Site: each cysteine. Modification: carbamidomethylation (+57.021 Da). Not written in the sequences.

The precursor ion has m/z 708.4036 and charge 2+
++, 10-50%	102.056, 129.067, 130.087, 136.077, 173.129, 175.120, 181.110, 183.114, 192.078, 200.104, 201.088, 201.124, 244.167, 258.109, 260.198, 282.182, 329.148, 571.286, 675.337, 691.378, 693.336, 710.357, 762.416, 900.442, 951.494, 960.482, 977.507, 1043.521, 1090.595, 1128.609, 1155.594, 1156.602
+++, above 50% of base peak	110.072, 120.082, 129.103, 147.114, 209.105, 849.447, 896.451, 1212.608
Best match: RGEEVPVEFIIK, fairly high, 90%
Elemental formula: C65H106N16O19
Theoretical neutral mass: 1414.7820 Da
Precursor mass error: +7.5 ppm
Explained intensity: 38%
Bonds covered: 5 of 11
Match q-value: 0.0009
Order not shown by the fragments: R1-V5, P6-E8
Assigned peaks:
y1: 147.11
y2: 260.20
b5: 571.29
b8: 896.45
b9: 1043.52
b10: 1156.60
y1-H2O: 129.10
y1-NH3: 130.09
a10: 1128.61
immonium E: 102.06
immonium F: 120.08

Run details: Source species: Candida albicans. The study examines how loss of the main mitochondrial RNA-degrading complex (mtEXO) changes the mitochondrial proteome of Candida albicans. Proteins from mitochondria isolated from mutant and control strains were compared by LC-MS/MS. Recorded for this sample: material: isolated mitochondria; extract: FASP trypsin digest. Digestion of the proteins employed trypsin. Peptides were fragmented with HCD and the spectra were recorded on LTQ Orbitrap Elite.